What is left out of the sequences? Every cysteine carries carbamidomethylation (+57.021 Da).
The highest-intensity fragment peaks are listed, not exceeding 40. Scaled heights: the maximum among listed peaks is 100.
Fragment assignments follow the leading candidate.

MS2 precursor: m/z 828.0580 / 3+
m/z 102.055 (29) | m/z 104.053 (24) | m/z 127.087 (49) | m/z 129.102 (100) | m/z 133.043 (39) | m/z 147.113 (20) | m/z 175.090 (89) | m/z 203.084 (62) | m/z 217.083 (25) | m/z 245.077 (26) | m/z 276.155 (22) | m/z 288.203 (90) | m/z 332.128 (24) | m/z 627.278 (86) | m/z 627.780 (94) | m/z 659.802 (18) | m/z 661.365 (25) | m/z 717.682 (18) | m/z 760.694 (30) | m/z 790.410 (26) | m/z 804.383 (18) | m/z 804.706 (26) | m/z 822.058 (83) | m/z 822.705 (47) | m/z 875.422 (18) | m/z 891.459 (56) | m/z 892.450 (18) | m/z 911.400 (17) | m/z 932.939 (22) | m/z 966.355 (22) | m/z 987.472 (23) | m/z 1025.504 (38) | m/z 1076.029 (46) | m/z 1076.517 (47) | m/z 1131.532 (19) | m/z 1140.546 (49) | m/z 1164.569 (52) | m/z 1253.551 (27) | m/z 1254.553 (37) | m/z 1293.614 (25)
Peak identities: [(147.113, "y1"), (276.155, "y2"), (661.365, "y5"), (790.410, "y6"), (891.459, "y7"), (1164.569, "y9"), (1293.614, "y10"), (875.422, "y15^2+"), (932.939, "y16^2+"), (1025.504, "y18^2+"), (1076.029, "y19^2+"), (717.682, "y19^3+"), (1140.546, "y20^2+"), (760.694, "y20^3+"), (804.383, "y21^3+"), (203.084, "b2"), (332.128, "b3"), (659.802, "b13^2+"), (911.400, "b17^2+"), (129.102, "y1-H2O"), (1131.532, "y20-H2O^2+"), (175.090, "a2"), (822.058, "p-H2O^3+"), (217.083, "ES internal"), (102.055, "imm(E)"), (104.053, "imm(M)")]
Best hit: AMETGKDGKEAAESWTEWAKEK - secure
Calculated monoisotopic mass: 2481.1482 Da
Error: +1.6 ppm
Observed mass: 2481.152 Da

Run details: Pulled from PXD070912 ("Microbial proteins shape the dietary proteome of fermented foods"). For digestion, trypsin was used. Fragmentation: HCD; instrument: Orbitrap Exploris 480.